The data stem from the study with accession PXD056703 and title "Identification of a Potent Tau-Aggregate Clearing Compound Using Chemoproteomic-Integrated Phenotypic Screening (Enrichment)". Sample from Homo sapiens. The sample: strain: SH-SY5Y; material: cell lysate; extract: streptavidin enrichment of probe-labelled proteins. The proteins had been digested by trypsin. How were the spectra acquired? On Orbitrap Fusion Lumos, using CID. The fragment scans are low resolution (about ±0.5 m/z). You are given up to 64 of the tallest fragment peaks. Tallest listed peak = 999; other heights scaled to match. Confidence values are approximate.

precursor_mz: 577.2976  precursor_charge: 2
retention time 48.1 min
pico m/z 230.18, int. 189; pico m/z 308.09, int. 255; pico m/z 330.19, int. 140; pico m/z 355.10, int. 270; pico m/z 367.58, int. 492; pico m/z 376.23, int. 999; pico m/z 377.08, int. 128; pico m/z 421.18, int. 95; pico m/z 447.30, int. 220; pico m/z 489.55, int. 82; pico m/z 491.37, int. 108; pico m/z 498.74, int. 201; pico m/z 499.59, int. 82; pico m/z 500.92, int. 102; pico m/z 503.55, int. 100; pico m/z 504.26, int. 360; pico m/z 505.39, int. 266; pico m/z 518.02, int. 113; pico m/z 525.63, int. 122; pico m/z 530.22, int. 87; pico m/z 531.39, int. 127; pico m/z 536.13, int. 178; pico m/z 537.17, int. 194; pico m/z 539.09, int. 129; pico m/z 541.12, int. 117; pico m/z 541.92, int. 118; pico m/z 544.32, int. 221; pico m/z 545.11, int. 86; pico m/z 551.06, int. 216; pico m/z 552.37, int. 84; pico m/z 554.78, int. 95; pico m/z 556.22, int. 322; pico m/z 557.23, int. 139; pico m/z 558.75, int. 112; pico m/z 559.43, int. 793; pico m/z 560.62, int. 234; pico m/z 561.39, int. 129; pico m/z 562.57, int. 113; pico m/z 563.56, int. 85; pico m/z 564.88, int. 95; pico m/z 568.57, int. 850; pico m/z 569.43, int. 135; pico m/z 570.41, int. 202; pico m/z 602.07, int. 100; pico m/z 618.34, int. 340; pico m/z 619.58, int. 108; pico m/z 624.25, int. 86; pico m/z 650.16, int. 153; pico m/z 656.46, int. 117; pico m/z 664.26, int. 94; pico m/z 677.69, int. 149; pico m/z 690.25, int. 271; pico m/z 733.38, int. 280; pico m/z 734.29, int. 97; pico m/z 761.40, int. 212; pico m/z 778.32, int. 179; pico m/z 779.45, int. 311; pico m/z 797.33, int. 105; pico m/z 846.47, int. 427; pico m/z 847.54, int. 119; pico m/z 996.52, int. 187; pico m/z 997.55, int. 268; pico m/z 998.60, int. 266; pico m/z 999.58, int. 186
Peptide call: FC(+57.02)LDNGAK(+229.16) (prob. 0.99)
Elemental formula: C47[13C]4H81N12[15N]O15S
Theoretical neutral mass: 1152.5800 Da
Error: +0.5 ppm
Explained intensity: 41%
Cleavages seen: 6 of 7
Species: Homo sapiens
Neutral mass: 1152.581 Da
Stretches of unproven order: F1-C2
Peak identities:
ion	m/z
y1+	376.23
y2+	447.30
y3+	504.26
y4+	618.34
y5+	733.38
y5++	367.58
y6+	846.47
b2+	308.09
b3+	421.18
b4+	536.13
b5+	650.16
b7+	778.32
b6-NH3+	690.25
p-H2O++	568.57
y1+ isotope	377.08
y5+ isotope	734.29
y6+ isotope	847.54